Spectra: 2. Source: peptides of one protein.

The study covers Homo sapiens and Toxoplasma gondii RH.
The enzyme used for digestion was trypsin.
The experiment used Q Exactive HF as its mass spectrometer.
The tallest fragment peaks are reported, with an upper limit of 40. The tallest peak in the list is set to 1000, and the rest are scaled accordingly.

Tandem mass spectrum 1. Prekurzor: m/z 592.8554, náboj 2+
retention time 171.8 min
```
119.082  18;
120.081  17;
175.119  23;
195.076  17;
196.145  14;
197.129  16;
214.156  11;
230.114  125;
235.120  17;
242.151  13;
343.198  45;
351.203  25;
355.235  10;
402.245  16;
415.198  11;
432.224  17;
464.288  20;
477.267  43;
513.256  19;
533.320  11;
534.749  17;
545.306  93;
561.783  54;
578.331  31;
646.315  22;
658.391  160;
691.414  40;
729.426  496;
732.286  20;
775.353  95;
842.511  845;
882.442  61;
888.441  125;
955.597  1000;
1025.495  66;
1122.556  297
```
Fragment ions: 175.119: y1, 214.156: int. QI-CO, 230.114: b2, 242.151: int. QI, 343.198: b3, 355.235: int. QIL, 415.198: y3-NH3, 432.224: y3, 533.320: y9-H2O++, 545.306: y4, 658.391: y5, 729.426: y6, 842.511: y7, 955.597: y8
Interpretation: TQILALLQER - near certain
Likely interfering peptide: SPLLQLPHIEEDNLR/3 at m/z 591.99, with 402.245: y3, 646.315: y5, 888.441: y7, 1122.556: y9

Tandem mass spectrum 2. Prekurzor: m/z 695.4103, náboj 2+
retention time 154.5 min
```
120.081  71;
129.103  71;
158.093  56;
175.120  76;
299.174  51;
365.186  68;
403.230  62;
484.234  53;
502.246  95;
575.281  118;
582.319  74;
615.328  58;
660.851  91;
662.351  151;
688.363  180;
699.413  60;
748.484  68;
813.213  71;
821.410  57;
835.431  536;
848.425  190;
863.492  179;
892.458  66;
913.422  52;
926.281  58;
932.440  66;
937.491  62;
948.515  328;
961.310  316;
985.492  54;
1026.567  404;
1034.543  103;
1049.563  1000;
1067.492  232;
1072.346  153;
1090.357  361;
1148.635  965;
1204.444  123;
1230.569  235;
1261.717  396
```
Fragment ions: 120.081: imm(F), 158.093: y1-NH3, 175.120: y1, 403.230: y3, 575.281: y5, 688.363: y6, 835.431: y7, 948.515: y8, 1049.563: y9, 1148.635: y10, 1261.717: y11
Interpretation: KLVTLFLGDEVR - near certain

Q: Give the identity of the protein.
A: Putative transmembrane protein (BN1205_016920, B9Q5Q9, Toxoplasma gondii).

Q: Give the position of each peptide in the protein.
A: KLVTLFLGDEVR (412-423), TQILALLQER (424-433).

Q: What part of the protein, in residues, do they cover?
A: Sequence coverage: 22/865 residues, 3%.